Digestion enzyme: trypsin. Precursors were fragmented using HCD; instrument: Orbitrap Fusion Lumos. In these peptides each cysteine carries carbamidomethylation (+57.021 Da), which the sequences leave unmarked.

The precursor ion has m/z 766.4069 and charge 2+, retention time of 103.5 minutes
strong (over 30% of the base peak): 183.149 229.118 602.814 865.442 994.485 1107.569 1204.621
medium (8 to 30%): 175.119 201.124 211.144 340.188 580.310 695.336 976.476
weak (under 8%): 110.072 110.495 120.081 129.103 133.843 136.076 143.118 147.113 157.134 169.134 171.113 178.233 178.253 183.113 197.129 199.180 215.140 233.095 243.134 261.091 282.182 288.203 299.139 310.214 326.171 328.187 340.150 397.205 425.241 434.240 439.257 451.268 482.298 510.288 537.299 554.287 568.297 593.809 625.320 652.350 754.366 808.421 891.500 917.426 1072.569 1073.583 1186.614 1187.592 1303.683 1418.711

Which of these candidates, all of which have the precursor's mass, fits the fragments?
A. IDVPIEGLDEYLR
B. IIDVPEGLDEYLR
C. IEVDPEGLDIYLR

Candidate A, IDVPIEGLDEYLR. Matched b and y ion counts: 18 for A, 9 for B and 7 for C.

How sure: high, 99%
Peak assignments: {"y_1": 175.119, "y_2": 288.203, "y_3": 451.268, "y_4": 580.310, "y_5": 695.336, "y_6": 808.421, "y_7": 865.442, "y_8": 994.485, "y_9": 1107.569, "y_9²⁺": 554.287, "y_10": 1204.621, "y_10²⁺": 602.814, "y_11": 1303.683, "y_11²⁺": 652.350, "y_12": 1418.711, "b_2": 229.118, "b_3": 328.187, "b_4": 425.241, "y_3-NH3": 434.240, "y_8-H2O": 976.476, "y_10-H2O": 1186.614, "y_10-NH3": 1187.592, "y_10-H2O²⁺": 593.809, "a_2": 201.124, "internal-GL-CO": 143.118, "internal-VP-CO": 169.134, "internal-GL": 171.113, "internal-PI-CO": 183.149, "internal-VP": 197.129, "internal-PI": 211.144, "internal-IE-CO": 215.140, "internal-IE": 243.134, "internal-VPI": 310.214, "internal-PIE": 340.188, "internal-VPIE": 439.257, "internal-PIEGLD": 625.320, "immonium Y": 136.076}